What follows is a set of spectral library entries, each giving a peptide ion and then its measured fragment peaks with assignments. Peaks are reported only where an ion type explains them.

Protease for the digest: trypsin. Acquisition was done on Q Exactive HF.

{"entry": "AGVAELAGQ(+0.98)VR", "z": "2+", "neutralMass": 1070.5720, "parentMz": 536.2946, "peak_mz": [143.117, 157.132, 171.112, 175.118, 185.127, 201.085, 201.122, 228.133, 229.117, 274.185, 460.248, 531.285, 644.369, 773.411, 844.447], "height": [6, 21, 28, 56, 33, 19, 5, 67, 5, 21, 39, 73, 62, 83, 100], "annotation": ["int(VA-CO)", "int(LA-CO)", "int(VA)", "y1", "int(LA)", "int(AE)", "int(Q(+0.98)V-CO)", "b3", "int(Q(+0.98)V)", "y2", "y4", "y5", "y6", "y7", "y8"]}
Confidence: 98%